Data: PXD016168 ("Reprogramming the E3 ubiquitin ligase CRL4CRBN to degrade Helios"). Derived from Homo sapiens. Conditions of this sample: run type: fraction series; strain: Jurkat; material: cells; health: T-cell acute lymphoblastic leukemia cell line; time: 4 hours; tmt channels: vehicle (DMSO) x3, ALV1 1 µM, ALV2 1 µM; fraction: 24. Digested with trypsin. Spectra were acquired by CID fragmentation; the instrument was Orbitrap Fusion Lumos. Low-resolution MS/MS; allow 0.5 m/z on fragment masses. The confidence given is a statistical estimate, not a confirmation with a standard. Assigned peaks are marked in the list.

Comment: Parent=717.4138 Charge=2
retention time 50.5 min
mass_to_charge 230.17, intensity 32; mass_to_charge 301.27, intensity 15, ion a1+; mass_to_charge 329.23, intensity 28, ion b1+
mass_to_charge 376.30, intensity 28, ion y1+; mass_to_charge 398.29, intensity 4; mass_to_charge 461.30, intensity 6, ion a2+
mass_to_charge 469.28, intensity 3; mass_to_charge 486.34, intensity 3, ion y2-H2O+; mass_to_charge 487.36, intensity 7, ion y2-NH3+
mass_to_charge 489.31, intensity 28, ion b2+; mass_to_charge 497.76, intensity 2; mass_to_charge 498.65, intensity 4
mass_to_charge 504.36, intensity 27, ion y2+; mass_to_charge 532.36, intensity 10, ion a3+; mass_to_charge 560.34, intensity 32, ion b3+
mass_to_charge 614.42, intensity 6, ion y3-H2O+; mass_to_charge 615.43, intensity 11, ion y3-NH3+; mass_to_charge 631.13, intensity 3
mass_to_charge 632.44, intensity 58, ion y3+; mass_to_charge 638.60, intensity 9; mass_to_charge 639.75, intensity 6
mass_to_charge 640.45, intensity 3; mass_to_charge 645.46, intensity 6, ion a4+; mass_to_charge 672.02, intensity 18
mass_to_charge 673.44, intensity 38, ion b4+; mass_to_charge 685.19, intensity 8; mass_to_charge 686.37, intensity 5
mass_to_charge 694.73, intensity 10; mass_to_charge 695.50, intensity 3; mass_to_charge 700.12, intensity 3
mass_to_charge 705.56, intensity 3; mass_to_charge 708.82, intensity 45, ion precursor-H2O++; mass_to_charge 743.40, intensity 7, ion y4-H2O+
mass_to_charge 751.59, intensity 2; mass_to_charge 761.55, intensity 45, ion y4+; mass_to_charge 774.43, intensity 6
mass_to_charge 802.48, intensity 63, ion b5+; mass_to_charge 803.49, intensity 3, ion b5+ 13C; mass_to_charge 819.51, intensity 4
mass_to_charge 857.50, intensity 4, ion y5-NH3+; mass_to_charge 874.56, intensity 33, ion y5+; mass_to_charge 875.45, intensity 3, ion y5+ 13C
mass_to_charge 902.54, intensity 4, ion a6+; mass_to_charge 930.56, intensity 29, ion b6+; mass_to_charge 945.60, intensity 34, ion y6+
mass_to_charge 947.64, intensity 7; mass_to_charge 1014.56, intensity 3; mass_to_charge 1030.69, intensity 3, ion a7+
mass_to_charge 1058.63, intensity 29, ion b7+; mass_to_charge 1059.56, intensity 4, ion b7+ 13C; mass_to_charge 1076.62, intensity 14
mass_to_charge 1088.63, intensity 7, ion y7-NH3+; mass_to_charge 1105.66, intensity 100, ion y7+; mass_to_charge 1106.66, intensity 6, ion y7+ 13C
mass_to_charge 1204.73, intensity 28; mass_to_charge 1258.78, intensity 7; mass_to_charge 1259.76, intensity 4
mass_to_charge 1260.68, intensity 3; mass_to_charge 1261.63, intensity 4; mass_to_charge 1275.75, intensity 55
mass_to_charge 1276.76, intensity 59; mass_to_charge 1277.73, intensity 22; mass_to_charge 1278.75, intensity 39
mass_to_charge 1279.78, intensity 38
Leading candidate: [TMT6plex]-VC[Carbamidomethyl]ALEQQK[TMT6plex]
Confidence: 0.99
Competing matches: none close
Modifications: a TMT 6/10/11-plex tag on the N-terminus, carbamidomethylation on C2 and a TMT 6/10/11-plex tag on K8; Chemical formula: C56[13C]8H110N14[15N]2O18S; Calculated monoisotopic mass: 1432.8114 Da; Error: +1.2 ppm; Intensity explained: 64%; Protein: Integrin alpha-4 (ITGA4, P13612); Observed mass: 1432.813 Da; Residues whose order the peaks leave open: none